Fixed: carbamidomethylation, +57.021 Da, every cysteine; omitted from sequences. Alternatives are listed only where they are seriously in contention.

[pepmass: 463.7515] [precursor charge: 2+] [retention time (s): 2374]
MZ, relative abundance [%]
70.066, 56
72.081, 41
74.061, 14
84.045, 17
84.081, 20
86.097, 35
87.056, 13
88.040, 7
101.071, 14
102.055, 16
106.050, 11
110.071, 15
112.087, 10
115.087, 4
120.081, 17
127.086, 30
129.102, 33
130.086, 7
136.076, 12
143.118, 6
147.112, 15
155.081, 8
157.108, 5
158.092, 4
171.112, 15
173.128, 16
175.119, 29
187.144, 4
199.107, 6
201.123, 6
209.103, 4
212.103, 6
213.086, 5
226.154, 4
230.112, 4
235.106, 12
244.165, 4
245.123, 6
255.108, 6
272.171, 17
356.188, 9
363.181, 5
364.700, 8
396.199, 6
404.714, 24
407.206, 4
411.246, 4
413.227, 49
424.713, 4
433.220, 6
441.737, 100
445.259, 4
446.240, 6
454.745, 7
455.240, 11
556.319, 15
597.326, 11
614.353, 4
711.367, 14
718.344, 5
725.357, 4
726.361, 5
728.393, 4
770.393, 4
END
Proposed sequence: TPNWRPR
Confidence: confident, 98%
Precursor mass error: +0.2 ppm | Explained intensity: 36% | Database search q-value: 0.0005 | Precursor neutral mass: 925.488 Da
Identified fragments: 70.066 P immonium, 413.227 y(6)^2, 175.119 y(1), 404.714 y(6)-NH3^2, 272.171 y(2), 171.112 a(2), 711.367 y(5)-NH3, 74.061 a(1), 87.056 N immonium, 455.240 precursor-NH3^2, 597.326 y(4)-NH3, 112.087 R-NH3 immonium, 356.188 y(5)-NH3^2, 364.700 y(5)^2, 454.745 precursor-H2O^2, 199.107 b(2), 157.108 y(1)-H2O, 614.353 y(4), 728.393 y(5), 158.092 y(1)-NH3, 411.246 y(3)-NH3

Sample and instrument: The sample is from Mus musculus. Experimental condition: genotype: wild type. Peptides were generated by digestion with trypsin. Acquisition details: instrument Q Exactive Plus, fragmentation HCD.